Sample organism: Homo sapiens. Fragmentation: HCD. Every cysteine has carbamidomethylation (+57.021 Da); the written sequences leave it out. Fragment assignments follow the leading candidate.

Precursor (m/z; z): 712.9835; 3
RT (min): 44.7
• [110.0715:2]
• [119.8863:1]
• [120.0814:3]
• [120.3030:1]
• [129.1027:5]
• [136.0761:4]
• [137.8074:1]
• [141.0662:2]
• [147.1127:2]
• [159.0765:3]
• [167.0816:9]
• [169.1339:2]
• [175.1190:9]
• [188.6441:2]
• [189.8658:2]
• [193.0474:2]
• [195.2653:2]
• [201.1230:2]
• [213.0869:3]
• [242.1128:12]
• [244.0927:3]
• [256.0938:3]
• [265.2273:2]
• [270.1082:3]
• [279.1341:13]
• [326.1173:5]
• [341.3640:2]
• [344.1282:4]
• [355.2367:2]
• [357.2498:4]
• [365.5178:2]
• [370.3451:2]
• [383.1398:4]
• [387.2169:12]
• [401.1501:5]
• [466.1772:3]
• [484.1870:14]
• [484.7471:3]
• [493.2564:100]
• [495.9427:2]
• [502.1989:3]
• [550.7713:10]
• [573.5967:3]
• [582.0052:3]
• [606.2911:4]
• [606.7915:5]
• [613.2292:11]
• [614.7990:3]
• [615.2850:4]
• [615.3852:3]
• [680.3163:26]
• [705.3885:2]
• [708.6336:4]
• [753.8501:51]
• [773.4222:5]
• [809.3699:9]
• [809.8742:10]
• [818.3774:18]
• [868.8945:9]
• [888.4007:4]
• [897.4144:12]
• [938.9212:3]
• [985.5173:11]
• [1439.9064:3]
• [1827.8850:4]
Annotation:
y1: 175.1190
y6: 773.4222
y6++: 387.2169
y8: 985.5173
y8++: 493.2564
y9++: 550.7713
y10++: 614.7990
y11++: 680.3163
y12++: 753.8501
y13++: 818.3774
y14++: 868.8945
y15++: 897.4144
b3: 344.1282
b4: 401.1501
b5: 502.1989
y8-NH3++: 484.7471
y10-NH3++: 606.2911
y13-H2O++: 809.3699
y13-NH3++: 809.8742
y15-H2O++: 888.4007
y16-H2O++: 938.9212
b3-H2O: 326.1173
b4-H2O: 383.1398
b5-H2O: 484.1870
b6-H2O: 613.2292
internal TG-H2O: 141.0662
internal TG: 159.0765
internal DP: 213.0869
internal QD: 244.0927
imm. F: 120.0814
y10-NH3++ 13C: 606.7915
Match: (-17.03)-QMTGTEFMQDPDEEALRR (prob. 0.99)
Monoisotopic mass: 2135.9252 Da | Mass error: +1.6 ppm | Bonds covered: 10 of 17